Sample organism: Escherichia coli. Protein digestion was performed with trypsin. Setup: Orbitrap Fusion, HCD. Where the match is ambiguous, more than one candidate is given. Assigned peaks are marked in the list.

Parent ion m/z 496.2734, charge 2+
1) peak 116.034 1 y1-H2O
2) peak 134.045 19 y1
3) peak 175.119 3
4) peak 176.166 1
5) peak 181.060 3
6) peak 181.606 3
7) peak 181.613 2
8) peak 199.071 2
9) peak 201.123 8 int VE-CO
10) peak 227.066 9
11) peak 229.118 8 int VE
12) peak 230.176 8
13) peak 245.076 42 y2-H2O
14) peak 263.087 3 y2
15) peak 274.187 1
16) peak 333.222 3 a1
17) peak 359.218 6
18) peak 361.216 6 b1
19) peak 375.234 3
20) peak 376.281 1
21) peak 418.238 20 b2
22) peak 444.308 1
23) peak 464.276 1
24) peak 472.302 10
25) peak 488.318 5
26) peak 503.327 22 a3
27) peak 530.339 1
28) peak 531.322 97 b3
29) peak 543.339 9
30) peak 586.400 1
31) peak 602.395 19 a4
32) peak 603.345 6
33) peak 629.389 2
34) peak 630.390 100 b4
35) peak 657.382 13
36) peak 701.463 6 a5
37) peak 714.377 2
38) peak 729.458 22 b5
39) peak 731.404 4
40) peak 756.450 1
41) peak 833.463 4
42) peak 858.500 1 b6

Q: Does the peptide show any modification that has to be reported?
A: Yes: a TMT 6/10/11-plex tag on the N-terminus.

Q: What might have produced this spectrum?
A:
1) (+229.16)-MGLVVED - near certain, 98%

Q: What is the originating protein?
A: Large ribosomal subunit protein uL11 (rplK, P0A7J9), residues 136 to 142.